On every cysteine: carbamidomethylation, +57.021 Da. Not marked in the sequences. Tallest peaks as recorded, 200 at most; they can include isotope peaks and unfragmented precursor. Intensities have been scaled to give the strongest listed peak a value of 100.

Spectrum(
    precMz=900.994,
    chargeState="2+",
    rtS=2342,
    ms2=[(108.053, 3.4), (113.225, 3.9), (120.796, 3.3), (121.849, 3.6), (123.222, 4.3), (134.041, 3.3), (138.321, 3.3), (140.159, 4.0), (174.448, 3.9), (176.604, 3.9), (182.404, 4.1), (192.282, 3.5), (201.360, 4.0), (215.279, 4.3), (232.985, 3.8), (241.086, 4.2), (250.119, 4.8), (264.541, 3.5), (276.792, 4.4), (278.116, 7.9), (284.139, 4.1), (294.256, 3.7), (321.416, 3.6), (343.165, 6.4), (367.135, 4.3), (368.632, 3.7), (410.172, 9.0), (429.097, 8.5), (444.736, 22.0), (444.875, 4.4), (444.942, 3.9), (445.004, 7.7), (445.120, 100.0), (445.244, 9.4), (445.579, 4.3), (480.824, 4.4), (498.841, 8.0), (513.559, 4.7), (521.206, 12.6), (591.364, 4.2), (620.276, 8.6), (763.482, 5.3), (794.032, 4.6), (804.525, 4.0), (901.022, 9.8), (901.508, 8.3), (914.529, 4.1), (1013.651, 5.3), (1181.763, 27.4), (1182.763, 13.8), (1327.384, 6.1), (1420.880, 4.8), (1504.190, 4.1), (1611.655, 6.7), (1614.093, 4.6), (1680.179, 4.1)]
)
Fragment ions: 763.48: y7, 1013.65: y9, 591.36: y11(2+), 278.12: b2, 521.21: b4, 620.28: b5, 250.12: a2
Top hit: NYDQVPANK[+8.0142]PIVDAIK[+8.0142] (35%)
Observed mass: 1799.973 Da

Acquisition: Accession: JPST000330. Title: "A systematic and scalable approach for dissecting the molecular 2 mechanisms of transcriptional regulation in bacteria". Source organism: Escherichia coli. Protein digestion was performed with trypsin. The mass spectrometer used was LTQ Orbitrap Elite, with HCD as the fragmentation method.